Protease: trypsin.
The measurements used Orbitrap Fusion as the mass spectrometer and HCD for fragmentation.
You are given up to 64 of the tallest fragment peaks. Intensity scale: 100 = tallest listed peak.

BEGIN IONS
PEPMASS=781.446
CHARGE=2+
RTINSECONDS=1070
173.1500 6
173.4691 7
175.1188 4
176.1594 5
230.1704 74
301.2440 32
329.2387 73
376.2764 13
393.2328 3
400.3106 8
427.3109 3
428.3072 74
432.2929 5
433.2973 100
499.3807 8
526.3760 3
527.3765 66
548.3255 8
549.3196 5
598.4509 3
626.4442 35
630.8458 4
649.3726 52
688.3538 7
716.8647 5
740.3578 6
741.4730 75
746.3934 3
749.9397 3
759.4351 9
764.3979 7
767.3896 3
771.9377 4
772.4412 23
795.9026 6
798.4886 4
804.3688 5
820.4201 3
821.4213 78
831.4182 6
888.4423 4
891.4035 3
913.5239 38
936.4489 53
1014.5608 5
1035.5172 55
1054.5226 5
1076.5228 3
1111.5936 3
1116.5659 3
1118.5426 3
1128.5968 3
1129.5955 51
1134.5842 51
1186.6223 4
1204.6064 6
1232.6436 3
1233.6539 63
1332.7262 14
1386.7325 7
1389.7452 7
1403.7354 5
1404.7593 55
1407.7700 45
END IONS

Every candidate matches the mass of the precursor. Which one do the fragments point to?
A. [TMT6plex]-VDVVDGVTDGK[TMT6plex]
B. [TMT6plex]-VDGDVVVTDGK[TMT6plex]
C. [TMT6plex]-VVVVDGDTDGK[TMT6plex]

It is C, [TMT6plex]-VVVVDGDTDGK[TMT6plex]. How many b and y ions does each candidate match? 10 for A, 10 for B and 20 for C.

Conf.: almost certain
Annotated peaks: 376.28 is y1 | 433.30 is y2 | 548.33 is y3 | 649.37 is y4 | 764.40 is y5 | 821.42 is y6 | 936.45 is y7 | 1035.52 is y8 | 1134.58 is y9 | 1233.65 is y10 | 329.24 is b1 | 428.31 is b2 | 527.38 is b3 | 626.44 is b4 | 741.47 is b5 | 798.49 is b6 | 913.52 is b7 | 1014.56 is b8 | 1129.60 is b9 | 1186.62 is b10 | 746.39 is y5-H2O | 1116.57 is y9-H2O | 1111.59 is b9-H2O | 301.24 is a1 | 400.31 is a2 | 499.38 is a3 | 598.45 is a4 | 772.44 is precursor-H2O²⁺ | 230.17 is cleaved tag